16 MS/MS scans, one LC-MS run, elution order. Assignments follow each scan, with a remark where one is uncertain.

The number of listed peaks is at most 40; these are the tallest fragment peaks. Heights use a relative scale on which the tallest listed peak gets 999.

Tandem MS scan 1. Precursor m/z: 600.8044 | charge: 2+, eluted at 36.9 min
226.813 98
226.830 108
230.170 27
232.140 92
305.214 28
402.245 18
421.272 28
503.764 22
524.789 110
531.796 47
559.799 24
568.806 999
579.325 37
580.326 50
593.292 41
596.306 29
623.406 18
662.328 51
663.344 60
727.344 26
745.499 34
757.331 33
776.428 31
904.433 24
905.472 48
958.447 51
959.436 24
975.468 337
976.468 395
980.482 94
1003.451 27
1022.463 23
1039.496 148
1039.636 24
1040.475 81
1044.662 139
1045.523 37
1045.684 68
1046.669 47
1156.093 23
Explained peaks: 232.140 (y2); 305.214 (whole tag); 421.272 (a2); 568.806 (prec-64^2+); 596.306 (b3); 663.344 (b4-64); 727.344 (b4); 776.428 (b5-64); 905.472 (b6-64)
Interpretation: [TMTpro]-GSM[Oxidation]MIEGR
Confidence: fairly high, 85%
Competing matches: [TMTpro]-GSMM[Oxidation]IEGR - very low, 5%
Localization is not certain.
Calculated mass: 1199.5963 Da
Order not shown by the fragments: G1-M3, I5-E6, G7-R8

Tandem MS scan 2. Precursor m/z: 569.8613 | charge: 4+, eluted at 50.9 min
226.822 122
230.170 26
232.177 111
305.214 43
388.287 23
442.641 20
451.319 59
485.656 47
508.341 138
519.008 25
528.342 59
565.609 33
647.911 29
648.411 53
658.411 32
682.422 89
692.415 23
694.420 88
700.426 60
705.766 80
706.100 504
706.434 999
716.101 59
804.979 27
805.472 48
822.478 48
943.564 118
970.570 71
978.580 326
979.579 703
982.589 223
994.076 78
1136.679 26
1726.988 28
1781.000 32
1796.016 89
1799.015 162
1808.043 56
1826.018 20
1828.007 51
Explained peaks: 305.214 (whole tag); 442.641 (b4^3+); 451.319 (y1); 485.656 (b5^3+); 508.341 (y2); 528.342 (b6^3+); 565.609 (prec-17^4+); 692.415 (y6^2+); 694.420 (y3); 822.478 (y4)
Interpretation: [TMTpro]-GK[TMTpro]VK[TMTpro]EQWGK[TMTpro]
Confidence: fairly high, 90%
Calculated mass: 2275.4159 Da
Order not shown by the fragments: G1-V3

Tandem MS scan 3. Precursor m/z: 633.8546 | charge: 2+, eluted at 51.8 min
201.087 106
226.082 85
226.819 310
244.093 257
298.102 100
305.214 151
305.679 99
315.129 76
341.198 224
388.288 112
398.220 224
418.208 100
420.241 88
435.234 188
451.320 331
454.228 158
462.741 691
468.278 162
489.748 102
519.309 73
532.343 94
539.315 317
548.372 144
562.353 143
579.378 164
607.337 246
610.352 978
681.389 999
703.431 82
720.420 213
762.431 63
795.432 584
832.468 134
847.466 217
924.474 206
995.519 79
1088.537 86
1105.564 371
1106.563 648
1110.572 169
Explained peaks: 305.214 (whole tag); 418.208 (y3-17); 420.241 (b1); 435.234 (y3); 519.309 (b2); 703.431 (b4); 832.468 (b5); 847.466 (y7)
Interpretation: [TMTpro]-DVIAEPYR
Confidence: fairly high, 90%
Calculated mass: 1265.6940 Da
Order not shown by the fragments: I3-A4, P6-R8

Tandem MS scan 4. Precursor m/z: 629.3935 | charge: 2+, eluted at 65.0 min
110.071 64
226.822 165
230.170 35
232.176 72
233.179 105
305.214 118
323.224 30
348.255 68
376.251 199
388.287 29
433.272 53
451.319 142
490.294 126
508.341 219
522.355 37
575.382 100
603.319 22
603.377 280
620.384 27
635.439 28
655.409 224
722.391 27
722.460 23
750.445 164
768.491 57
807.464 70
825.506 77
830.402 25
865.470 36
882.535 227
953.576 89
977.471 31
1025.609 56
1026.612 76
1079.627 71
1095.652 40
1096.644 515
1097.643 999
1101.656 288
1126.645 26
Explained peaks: 305.214 (whole tag); 348.255 (a1); 376.251 (b1); 433.272 (b2); 451.319 (y1); 490.294 (b3); 508.341 (y2); 575.382 (a4); 603.377 (b4); 620.384 (prec-18^2+); 655.409 (y3); 750.445 (b5); 768.491 (y4); 807.464 (b6); 825.506 (y5); 882.535 (y6)
Interpretation: [TMTpro]-AGGLFGK[TMTpro]
Confidence: high, 99%
Calculated mass: 1256.7738 Da
Order not shown by the fragments: none

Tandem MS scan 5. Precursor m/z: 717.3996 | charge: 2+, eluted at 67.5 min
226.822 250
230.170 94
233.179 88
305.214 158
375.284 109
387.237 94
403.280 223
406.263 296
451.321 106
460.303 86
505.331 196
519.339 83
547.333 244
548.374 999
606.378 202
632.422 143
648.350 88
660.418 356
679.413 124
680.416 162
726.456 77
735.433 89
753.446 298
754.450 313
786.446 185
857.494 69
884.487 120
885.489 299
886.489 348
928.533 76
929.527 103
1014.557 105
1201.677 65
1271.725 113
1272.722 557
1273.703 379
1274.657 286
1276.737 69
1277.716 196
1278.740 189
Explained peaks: 305.214 (whole tag); 505.331 (a2); 648.350 (b3); 786.446 (y7); 1014.557 (y9)
Interpretation: [TMTpro]-DIDALVEQAR
Confidence: low, 60%

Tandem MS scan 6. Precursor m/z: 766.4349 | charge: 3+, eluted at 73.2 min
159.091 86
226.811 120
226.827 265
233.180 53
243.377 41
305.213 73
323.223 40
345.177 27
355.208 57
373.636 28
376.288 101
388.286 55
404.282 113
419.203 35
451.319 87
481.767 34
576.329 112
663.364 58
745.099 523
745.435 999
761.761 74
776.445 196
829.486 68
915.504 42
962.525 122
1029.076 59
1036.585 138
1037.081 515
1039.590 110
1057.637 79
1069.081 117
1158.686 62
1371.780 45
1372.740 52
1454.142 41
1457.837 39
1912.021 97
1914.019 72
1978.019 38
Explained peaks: 159.091 (imm. W); 305.213 (whole tag); 355.208 (y3-64); 376.288 (a1); 404.282 (b1); 419.203 (y3); 576.329 (b3); 663.364 (b4); 745.099 (prec-64^3+); 745.435 (prec-64^3+ isotope); 776.445 (b5); 962.525 (b6); 1057.637 (y7-64); 1158.686 (y8-64)
Interpretation: [TMTpro]-VGDSLWLTGVNK[TMTpro]PM[Oxidation]R
Confidence: fairly high, 90%
Calculated mass: 2296.2859 Da
Order not shown by the fragments: G2-D3, L7-K12, P13-R15

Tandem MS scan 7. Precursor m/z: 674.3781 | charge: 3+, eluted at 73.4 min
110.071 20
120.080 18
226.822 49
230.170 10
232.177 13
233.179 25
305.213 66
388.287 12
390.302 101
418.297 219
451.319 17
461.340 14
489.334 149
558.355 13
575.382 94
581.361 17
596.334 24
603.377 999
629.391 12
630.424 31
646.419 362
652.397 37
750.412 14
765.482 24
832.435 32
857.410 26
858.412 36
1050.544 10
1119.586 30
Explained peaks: 110.071 (imm. H); 120.080 (imm. F); 305.213 (whole tag); 390.302 (a1); 418.297 (b1); 581.361 (b2); 652.397 (b3); 765.482 (b4); 1119.586 (y11)
Interpretation: [TMTpro]-LYAIHGTNANFGIGLR
Confidence: fairly high, 90%
Calculated mass: 2020.1179 Da
Order not shown by the fragments: G6-R16

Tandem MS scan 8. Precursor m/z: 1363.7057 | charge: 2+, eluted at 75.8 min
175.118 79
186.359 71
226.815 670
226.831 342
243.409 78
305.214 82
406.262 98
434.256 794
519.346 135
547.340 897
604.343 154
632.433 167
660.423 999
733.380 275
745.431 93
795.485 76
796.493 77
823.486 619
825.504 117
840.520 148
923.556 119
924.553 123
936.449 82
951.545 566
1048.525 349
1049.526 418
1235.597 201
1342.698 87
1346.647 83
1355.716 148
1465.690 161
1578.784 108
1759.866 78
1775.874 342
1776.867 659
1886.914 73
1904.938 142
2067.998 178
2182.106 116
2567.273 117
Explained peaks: 175.118 (y1); 305.214 (whole tag); 406.262 (a1); 434.256 (b1); 519.346 (a2); 547.340 (b2); 604.343 (y5); 632.433 (a3); 660.423 (b3); 733.380 (y6); 823.486 (b4); 923.556 (a5); 924.553 (a5 isotope); 951.545 (b5); 1048.525 (y9); 1049.526 (y9 isotope); 1775.874 (y16); 1776.867 (y16 isotope)
Interpretation: [TMTpro]-ELIYQPTLTEADLSDEQTVTR
Confidence: fairly high, 90%
Calculated mass: 2725.3983 Da
Order not shown by the fragments: P6-D12, L13-D15, Q17-T20

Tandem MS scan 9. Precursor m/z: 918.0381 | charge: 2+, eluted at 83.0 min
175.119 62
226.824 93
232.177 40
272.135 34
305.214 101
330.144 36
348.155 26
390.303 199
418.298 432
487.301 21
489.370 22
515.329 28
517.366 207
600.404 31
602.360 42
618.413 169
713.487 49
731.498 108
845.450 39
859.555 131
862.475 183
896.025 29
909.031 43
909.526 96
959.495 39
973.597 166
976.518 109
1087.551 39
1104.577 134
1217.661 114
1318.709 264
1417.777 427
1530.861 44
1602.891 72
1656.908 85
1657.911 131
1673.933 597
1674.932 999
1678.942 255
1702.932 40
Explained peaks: 175.119 (y1); 272.135 (y2-17); 305.214 (whole tag); 330.144 (int PYS-18); 348.155 (int PYS); 390.303 (a1); 418.298 (b1); 489.370 (a2); 515.329 (y4); 517.366 (b2); 600.404 (b3-18); 602.360 (y5); 618.413 (b3); 713.487 (b4-18); 731.498 (b4); 845.450 (y7-17); 859.555 (b5); 862.475 (y7); 909.031 (prec-18^2+); 909.526 (prec-17^2+); 959.495 (y8-17); 973.597 (b6); 976.518 (y8); 1087.551 (y9-17); 1104.577 (y9); 1217.661 (y10); 1318.709 (y11); 1417.777 (y12)
Interpretation: [TMTpro]-IVTIQNPYSLLNR
Confidence: high, 99%
Calculated mass: 1834.0637 Da
Order not shown by the fragments: P7-Y8, L10-N12

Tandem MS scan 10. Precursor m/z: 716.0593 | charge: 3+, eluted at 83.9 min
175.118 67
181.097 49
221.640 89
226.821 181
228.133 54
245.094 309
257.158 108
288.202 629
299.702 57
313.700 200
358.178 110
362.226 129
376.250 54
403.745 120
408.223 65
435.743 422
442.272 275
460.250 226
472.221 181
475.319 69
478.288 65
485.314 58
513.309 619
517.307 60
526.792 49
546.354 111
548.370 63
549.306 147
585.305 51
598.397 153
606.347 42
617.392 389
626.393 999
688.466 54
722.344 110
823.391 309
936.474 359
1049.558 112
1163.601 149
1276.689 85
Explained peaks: 175.118 (y1); 221.640 (b1^2+); 228.133 (int IN); 245.094 (int PM[Oxidation]); 257.158 (b2^2+); 288.202 (y2); 313.700 (b3^2+); 358.178 (int LPM[Oxidation]); 362.226 (b4^2+); 435.743 (b5^2+); 442.272 (b1); 460.250 (y4); 472.221 (int PM[Oxidation]IN); 485.314 (a2); 513.309 (b2); 549.306 (b7^2+); 585.305 (int PM[Oxidation]INI); 598.397 (a3); 626.393 (b3); 722.344 (y6); 823.391 (y7); 936.474 (y8); 1049.558 (y9); 1163.601 (y10); 1276.689 (y11)
Interpretation: [TMTpro]-HALPM[Oxidation]INILTFDGDIR
Confidence: high, 99%
Calculated mass: 2145.1577 Da
Order not shown by the fragments: F11-D12, G13-D14

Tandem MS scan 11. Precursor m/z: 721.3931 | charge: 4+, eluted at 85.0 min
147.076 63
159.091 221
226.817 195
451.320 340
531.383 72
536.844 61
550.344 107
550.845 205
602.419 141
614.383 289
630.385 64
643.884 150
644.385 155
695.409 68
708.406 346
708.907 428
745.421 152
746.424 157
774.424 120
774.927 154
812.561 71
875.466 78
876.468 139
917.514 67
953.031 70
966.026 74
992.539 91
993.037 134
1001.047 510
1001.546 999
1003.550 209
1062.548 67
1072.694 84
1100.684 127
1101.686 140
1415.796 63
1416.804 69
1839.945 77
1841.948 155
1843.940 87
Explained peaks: 147.076 (y1); 159.091 (imm. W); 531.383 (b2); 602.419 (b3); 614.383 (b9-18^2+); 812.561 (b5); 917.514 (b14^2+); 953.031 (b15^2+)
Interpretation: [TMTpro]-LIAPLPAQHQAFNQAWTTAVTATQ
Confidence: fairly high, 90%
Calculated mass: 2881.5411 Da
Order not shown by the fragments: L1-I2, P4-L5, P6-Q14, W16-T23

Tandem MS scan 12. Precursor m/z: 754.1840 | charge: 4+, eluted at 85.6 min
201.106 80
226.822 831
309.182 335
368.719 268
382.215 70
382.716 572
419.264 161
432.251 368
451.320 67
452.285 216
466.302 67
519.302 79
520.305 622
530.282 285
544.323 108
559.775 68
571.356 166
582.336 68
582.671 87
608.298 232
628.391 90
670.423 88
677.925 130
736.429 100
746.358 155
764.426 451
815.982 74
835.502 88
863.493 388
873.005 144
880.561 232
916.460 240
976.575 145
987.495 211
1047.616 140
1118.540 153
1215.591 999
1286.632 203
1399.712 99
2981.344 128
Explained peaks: 419.264 (b6^3+); 452.285 (b7^3+); 466.302 (b3^2+); 544.323 (b9^3+); 571.356 (y5); 582.336 (b10^3+); 582.671 (b10^3+ isotope); 628.391 (b6^2+); 670.423 (y6); 677.925 (b7^2+); 815.982 (b9^2+); 873.005 (b10^2+); 880.561 (y8)
Interpretation: [TMTpro]-HK[TMTpro]GPLNVFENIEM[Oxidation]PLVPVLSR
Confidence: fairly high, 90%
Calculated mass: 3012.7080 Da
Order not shown by the fragments: H1-G3, P4-N6, F8-E9, I11-M13, P14-L15, P17-R21
Probable second peptide in the scan: [TMTpro]-TNPFVLAPMAGITDHAFR (3+, m/z 754.74): 520.305 (b2); 530.282 (y4); 746.358 (y6); 764.426 (b4); 863.493 (b5); 916.460 (y8); 976.575 (b6); 987.495 (y9); 1047.616 (b7); 1118.540 (y10); 1215.591 (y11); 1286.632 (y12); 1399.712 (y13)

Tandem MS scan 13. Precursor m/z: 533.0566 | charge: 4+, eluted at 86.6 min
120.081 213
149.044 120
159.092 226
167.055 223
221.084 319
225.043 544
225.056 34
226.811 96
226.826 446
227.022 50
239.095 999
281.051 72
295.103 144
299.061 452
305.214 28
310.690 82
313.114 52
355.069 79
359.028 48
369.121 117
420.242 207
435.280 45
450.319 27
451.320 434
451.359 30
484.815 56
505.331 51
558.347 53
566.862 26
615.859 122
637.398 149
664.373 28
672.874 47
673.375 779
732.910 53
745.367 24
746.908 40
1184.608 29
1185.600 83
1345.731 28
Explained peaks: 120.081 (imm. F); 159.092 (imm. W); 305.214 (whole tag); 310.690 (y2-17^2+); 435.280 (b5^2+); 451.320 (y1); 484.815 (b6^2+); 558.347 (b7^2+); 615.859 (b8^2+); 637.398 (y2); 664.373 (b9-18^2+); 673.375 (b9^2+); 746.908 (b10^2+); 1345.731 (b9)
Interpretation: [TMTpro]-RPPITVFDDFWK[TMTpro]
Confidence: high, 99%
Calculated mass: 2128.1966 Da
Order not shown by the fragments: R1-T5

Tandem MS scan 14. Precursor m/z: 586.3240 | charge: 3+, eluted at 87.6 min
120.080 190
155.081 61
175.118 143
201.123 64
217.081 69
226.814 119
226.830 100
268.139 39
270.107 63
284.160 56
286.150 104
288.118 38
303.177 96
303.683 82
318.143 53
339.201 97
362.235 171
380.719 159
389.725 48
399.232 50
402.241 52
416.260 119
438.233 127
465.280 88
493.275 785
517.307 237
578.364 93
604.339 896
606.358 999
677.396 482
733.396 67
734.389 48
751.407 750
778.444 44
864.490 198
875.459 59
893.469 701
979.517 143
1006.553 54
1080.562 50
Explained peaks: 120.080 (imm. F); 175.118 (y1); 217.081 (int TD); 270.107 (int ATD-18); 286.150 (y2-17); 288.118 (int ATD); 303.177 (y2); 362.235 (b1); 399.232 (y3-17); 416.260 (y3); 465.280 (a2); 493.275 (b2); 517.307 (y4); 578.364 (a3); 604.339 (y5); 606.358 (b3); 677.396 (b4); 733.396 (y6-18); 751.407 (y6); 778.444 (b5); 864.490 (y7); 875.459 (b6-18); 893.469 (b6); 979.517 (y8); 1006.553 (b7); 1080.562 (y9)
Interpretation: [TMTpro]-GMLATDLFSTLQR
Confidence: high, 99%
Calculated mass: 1755.9514 Da
Order not shown by the fragments: none

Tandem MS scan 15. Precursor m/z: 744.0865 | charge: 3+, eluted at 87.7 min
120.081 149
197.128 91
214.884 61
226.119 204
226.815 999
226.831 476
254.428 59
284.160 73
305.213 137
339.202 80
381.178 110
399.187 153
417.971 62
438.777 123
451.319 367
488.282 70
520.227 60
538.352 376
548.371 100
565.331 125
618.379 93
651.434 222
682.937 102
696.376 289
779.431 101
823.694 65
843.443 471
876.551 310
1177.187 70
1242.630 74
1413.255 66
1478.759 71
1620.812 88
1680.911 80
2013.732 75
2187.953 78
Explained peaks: 120.081 (imm. F); 284.160 (int PVS); 305.213 (whole tag); 339.202 (int LPQ); 399.187 (int PVSD); 438.777 (y5^2+); 451.319 (y1); 538.352 (y2); 565.331 (b2); 651.434 (y3); 696.376 (b3); 843.443 (b4); 876.551 (y5)
Interpretation: [TMTpro]-M[Oxidation]LMFPVSDLPQLSK[TMTpro]
Confidence: high, 98%
Calculated mass: 2229.2398 Da
Order not shown by the fragments: M1-L2, P5-L9, P10-Q11

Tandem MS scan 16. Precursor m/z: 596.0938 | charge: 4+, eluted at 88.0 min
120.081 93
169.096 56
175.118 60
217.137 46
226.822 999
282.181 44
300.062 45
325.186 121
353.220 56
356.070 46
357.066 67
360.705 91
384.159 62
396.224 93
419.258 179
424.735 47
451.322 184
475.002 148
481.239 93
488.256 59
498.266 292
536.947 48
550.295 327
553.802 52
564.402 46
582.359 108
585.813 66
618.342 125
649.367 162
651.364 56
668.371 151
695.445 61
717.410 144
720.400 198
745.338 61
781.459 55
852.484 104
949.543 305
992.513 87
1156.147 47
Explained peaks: 175.118 (y1); 282.181 (int LPA); 353.220 (int PALA); 419.258 (b1); 481.239 (y4-17); 498.266 (y4); 550.295 (b2); 649.367 (b3); 668.371 (y6); 720.400 (b4); 781.459 (y7); 852.484 (y8); 949.543 (y9); 992.513 (b8)
Interpretation: [TMTpro]-NMVAAGSGITLLPALAVPPER
Confidence: high, 99%
Calculated mass: 2380.3473 Da
Order not shown by the fragments: A5-G8, I9-L12, A16-V17, P18-E20

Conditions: Digestion enzyme: trypsin. Instrument | Orbitrap Fusion Lumos.